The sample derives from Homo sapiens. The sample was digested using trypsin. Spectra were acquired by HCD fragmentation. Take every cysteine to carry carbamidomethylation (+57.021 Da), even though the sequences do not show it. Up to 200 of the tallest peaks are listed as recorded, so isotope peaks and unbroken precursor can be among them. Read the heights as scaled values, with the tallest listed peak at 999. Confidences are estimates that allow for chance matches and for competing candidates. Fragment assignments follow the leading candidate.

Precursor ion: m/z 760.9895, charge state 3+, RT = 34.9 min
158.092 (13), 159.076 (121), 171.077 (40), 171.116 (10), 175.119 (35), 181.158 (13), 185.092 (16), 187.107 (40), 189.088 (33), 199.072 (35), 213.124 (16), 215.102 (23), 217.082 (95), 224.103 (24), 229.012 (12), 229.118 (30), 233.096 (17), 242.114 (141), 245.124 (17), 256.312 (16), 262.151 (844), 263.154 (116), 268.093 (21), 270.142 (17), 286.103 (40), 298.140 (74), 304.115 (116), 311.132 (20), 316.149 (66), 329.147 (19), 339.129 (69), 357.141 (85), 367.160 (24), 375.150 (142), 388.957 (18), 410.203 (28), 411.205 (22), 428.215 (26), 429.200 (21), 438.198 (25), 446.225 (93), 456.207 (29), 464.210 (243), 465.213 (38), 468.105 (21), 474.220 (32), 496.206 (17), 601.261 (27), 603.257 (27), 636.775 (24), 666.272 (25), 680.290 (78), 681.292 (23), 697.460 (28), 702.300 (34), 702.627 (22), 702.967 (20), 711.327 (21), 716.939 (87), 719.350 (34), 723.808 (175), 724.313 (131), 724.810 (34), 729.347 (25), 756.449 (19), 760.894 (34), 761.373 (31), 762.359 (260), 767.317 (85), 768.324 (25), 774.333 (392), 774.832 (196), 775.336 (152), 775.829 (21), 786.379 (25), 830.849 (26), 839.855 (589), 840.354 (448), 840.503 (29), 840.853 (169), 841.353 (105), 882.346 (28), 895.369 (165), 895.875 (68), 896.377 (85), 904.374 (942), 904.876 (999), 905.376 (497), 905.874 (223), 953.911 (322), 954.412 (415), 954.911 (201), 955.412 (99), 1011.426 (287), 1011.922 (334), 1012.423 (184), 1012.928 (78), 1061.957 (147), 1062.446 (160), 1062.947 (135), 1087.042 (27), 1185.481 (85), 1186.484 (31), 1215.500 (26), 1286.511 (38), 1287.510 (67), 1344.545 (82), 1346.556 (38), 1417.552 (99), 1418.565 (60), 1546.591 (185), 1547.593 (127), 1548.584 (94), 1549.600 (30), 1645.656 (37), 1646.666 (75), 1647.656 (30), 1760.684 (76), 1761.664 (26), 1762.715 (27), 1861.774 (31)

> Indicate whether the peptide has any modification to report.
No, there is none to report.

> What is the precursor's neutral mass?
2279.947 Da [(m/z − 1.00728) × 3].

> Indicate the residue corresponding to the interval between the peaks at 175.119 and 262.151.
A gap of 87.032 fits serine (S), residue mass 87.032.

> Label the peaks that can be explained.
y1-NH3 158.092 | b2 159.076 | int(ST-H2O) 171.077 | y1 175.119 | int(DV-CO) 187.107 | int(ST) 189.088 | int(TD-H2O) 199.072 | int(DV) 215.102 | int(TD) 217.082 | int(VE) 229.118 | int(MT) 233.096 | b3-H2O 242.114 | y2-NH3 245.124 | y2 262.151 | y2 M+1 263.154 | int(STD-H2O) 286.103 | int(TDV-H2O) 298.140 | int(STD) 304.115 | int(TDV) 316.149 | b4-H2O 357.141 | b4 375.150 | a5 446.225 | b5-H2O 456.207 | y4 464.210 | y4 M+1 465.213 | b5 474.220 | y10(2+) 601.261 | b6 603.257 | y11(2+) 636.775 | y6 666.272 | y12(2+) 680.290 | y13(2+) 723.808 | y13(2+) M+1 724.313 | y13(2+) M+2 724.810 | y7 767.317 | y7 M+1 768.324 | y14(2+) 774.333 | y14(2+) M+1 774.832 | y14(2+) M+2 775.336 | y15-H2O(2+) 830.849 | y15(2+) 839.855 | y15(2+) M+1 840.354 | y15(2+) M+2 840.853 | y15(2+) M+3 841.353 | y8 882.346 | y16-H2O(2+) 895.369 | y16-H2O(2+) M+1 895.875 | y16-H2O(2+) M+2 896.377 | y16(2+) 904.374 | y16(2+) M+1 904.876 | y16(2+) M+2 905.376 | y16(2+) M+3 905.874 | y17(2+) 953.911 | y17(2+) M+1 954.412 | y17(2+) M+2 954.911 | y17(2+) M+3 955.412 | y18(2+) 1011.426 | y18(2+) M+1 1011.922 | y18(2+) M+2 1012.423 | y18(2+) M+3 1012.928 | y19(2+) 1061.957 | b11-H2O 1062.446

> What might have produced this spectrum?
#1 ASTDVEMTSSAYRDTSDSDSR - 99%

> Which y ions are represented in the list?
y1, y2, y4, y6, y7, y8, y10, y11, y12, y13, y14, y15, y16, y17, y18 and y19.

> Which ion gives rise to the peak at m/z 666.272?
For m/z 666.272, the assignment is y6: the last 6 residues (SDSDSR), charge 1+.

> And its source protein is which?
Histone-lysine N-methyltransferase NSD3 (NSD3, Q9BZ95), residues 636 to 656.

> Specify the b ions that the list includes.
b2, b4, b5 and b6.